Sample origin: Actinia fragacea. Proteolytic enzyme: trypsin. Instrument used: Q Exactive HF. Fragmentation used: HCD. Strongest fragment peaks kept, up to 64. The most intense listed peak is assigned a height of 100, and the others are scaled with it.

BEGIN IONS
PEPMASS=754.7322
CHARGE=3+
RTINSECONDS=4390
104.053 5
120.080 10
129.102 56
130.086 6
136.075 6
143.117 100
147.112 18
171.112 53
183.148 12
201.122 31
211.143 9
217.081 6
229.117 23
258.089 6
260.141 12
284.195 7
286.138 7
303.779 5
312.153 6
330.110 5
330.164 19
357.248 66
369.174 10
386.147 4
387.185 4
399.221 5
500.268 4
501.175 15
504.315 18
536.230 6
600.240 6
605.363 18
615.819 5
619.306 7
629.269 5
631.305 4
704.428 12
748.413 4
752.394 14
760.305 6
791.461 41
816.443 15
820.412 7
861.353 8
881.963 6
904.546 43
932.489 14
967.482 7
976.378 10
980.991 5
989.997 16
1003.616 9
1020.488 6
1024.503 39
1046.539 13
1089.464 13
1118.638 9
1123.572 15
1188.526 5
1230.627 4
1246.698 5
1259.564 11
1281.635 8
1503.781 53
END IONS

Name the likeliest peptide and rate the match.
* GILDTMKPC(cam)QDVLSVTFPIK 99%

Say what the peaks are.
143.117: a2
357.248: y3
129.102: y1-H2O
171.112: b2
1503.781: y13
904.546: y8
791.461: y7
201.122: int. LS
229.117: int. LD
330.164: int. LDT
605.363: y5
147.112: y1
504.315: y4
989.997: y17++
816.443: y14++
501.175: int. PC(cam)QD
932.489: y16++
752.394: y13++
1046.539: y18++
704.428: y6
260.141: int. MK
183.148: int. PI-CO
1259.564: b11
120.080: F immonium
211.143: int. PI
1003.616: y9
1118.638: y10
284.195: b3
820.412: b15-H2O++
130.086: y1-NH3
258.089: int. PC(cam)
881.963: y15++
312.153: int. LDT-H2O
600.240: int. PC(cam)QDV
217.081: int. DT
980.991: y17-H2O++
104.053: M immonium
399.221: b4
1246.698: y11
386.147: int. PC(cam)Q
500.268: b5
631.305: b6